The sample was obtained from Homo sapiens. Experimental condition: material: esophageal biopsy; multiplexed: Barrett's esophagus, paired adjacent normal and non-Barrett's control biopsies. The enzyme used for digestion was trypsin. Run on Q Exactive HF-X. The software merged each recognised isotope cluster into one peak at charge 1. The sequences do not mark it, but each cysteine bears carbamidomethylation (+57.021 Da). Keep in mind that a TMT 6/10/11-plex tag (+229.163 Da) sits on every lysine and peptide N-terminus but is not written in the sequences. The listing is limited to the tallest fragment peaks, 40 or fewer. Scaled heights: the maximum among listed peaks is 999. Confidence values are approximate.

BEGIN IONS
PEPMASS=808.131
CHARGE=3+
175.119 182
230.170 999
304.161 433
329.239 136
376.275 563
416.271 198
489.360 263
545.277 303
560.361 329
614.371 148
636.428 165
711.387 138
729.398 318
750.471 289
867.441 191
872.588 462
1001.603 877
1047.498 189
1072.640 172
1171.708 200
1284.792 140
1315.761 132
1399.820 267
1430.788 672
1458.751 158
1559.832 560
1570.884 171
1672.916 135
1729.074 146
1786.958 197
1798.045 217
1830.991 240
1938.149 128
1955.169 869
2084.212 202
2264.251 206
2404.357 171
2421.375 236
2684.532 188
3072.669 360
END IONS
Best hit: EAKVDSLNDEINFLK - 99%
Modifications: only the fixed ones | Elemental formula: C100[13C]12H183N22[15N]3O33 | Calculated mass: 2421.3724 Da | Explained intensity: 41% | Source protein: Keratin, type II cytoskeletal 4 (KRT4, P19013) | Protein positions: 259-273 | Protein's organism: Homo sapiens | Termini: one end was not made by the enzyme
Annotated peaks: y1 +K 376.275, y2 +L 489.360, y3 +F 636.428, y4 +N 750.471, b5 1001.603, b8 +SLN 1315.761, b9 +D 1430.788, b10 +E 1559.832, b11 +I 1672.916, b12 +N 1786.958, intact tag 230.170